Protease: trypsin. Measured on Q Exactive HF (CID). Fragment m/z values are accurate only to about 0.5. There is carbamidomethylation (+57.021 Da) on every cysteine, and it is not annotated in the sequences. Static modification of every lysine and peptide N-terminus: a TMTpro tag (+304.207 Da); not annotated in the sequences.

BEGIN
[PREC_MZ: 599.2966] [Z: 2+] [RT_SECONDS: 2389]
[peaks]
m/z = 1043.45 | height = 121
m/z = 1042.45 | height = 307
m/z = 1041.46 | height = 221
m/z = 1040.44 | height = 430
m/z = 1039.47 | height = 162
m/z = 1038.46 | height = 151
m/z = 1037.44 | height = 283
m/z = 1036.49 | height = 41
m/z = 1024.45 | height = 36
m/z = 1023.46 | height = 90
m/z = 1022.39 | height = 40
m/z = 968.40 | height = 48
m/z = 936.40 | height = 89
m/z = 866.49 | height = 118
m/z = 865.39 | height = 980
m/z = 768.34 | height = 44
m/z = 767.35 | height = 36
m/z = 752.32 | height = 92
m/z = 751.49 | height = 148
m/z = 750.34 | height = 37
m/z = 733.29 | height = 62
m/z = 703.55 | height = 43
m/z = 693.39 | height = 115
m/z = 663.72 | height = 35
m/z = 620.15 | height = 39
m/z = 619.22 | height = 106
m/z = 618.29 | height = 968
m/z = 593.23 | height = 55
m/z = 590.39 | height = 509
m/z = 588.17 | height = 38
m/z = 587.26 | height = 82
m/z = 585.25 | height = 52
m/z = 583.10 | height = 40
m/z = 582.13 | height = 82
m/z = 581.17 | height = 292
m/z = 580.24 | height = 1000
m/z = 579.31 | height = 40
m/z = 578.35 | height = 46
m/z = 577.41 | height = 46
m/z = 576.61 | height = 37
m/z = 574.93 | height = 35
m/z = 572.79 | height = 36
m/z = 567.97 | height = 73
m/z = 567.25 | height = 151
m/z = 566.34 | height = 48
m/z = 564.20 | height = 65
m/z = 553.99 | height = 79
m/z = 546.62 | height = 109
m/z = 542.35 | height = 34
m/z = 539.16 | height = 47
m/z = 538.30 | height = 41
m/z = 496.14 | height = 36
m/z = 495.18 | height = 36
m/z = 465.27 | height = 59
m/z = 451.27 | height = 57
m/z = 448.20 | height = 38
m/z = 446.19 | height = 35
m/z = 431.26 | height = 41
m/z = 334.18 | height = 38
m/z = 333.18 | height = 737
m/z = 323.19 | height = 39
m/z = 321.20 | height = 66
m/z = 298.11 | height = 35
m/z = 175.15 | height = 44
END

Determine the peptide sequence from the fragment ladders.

A precursor at m/z 599.2966 with charge 2+ means a neutral mass of 1196.579 Da.

Start at 19.018 (water plus a proton) and follow the y series from the C-terminus:
y1 175.15: +156.13 = R
y3 333.18: +158.03 = maybe A + S, or G + T; order not shown
y4 448.20: +115.02 = D
y6 618.29: +170.09 = maybe A + V, or G + L/I; order not shown
y7 733.29: +115.00 = D
Gap between the last y ion and the whole peptide (MH+): 464.30 = C(+57.02) with the terminal +304.21

The b series is read from the N-terminus and starts from a proton (1.007):
b1 465.27: +464.26 = C(+57.02) with the terminal +304.21
b2 580.24: +114.97 = D
b3 693.39: +113.15 = L/I
b4 750.34: +56.95 = G
b5 865.39: +115.05 = D
b6 936.40: +71.01 = A
b7 1023.46: +87.06 = S
The whole peptide (MH+ - H2O) lies 156.12 above the last b ion, matching R

CDIGDASR, calculated mass 1196.578 Da, is the peptide that was matched. The mass differences alone cannot distinguish L from I.

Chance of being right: 99%
Annotation: 580.24 = b2, 865.39 = b5, 618.29 = y6, 333.18 = y3, 590.39 = p-H2O(2+), 581.17 = b2+i, 866.49 = b5+i, 693.39 = b3, 619.22 = y6+i, 1023.46 = b7, 936.40 = b6, 733.29 = y7, 465.27 = b1, 175.15 = y1, 431.26 = y4-NH3, 448.20 = y4, 750.34 = b4, 1024.45 = b7+i